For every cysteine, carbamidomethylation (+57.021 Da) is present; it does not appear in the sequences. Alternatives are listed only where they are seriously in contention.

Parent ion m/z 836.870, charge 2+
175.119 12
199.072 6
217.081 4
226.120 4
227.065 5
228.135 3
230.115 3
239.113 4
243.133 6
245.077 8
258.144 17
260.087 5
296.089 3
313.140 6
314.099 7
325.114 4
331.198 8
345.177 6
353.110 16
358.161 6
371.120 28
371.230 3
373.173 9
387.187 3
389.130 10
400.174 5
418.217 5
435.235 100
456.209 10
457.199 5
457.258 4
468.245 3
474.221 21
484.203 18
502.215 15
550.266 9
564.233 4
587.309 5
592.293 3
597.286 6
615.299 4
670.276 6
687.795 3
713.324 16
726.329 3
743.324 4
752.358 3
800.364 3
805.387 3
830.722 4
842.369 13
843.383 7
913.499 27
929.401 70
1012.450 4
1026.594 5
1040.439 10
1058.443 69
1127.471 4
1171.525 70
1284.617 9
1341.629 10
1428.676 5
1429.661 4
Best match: EDSGLLESEYDPYR 99%
Formula: C72H105N17O29
Calculated monoisotopic mass: 1671.7264 Da
Explained intensity: 74%
Bond coverage: 11 of 13
Order taken from the database: E1-D2, P12-Y13
Fragment ions:
435.235 → y3
1171.525 → y9
929.401 → y7
1058.443 → y8
371.120 → b4-H2O
474.221 → a5
484.203 → b5-H2O
258.144 → int. SGL
713.324 → y5
502.215 → b5
842.369 → y6
175.119 → y1
389.130 → b4
1341.629 → y11
1040.439 → y8-H2O
550.266 → y4
373.173 → int. DSGL
1284.617 → y10
245.077 → b2
314.099 → b3-H2O
243.133 → int. LE
597.286 → b6-H2O
227.065 → b2-H2O
260.087 → int. DSG
1428.676 → y12
615.299 → b6
217.081 → a2
726.329 → b7-H2O
371.230 → int. SGLL

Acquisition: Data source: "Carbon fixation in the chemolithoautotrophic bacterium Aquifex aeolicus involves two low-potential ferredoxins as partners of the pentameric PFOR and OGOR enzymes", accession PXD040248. Derived from Aquifex aeolicus. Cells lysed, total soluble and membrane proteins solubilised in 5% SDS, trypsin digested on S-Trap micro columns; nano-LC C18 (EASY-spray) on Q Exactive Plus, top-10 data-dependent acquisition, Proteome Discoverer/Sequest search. Sample details: strain: VF5; material: cells; medium: SME mineral medium with thiosulfate under H2/CO2; time: late exponential phase; extract: total protein extract (5% SDS), S-Trap digestion. Protease for the digest: trypsin. The technique used to fragment the peptides was HCD.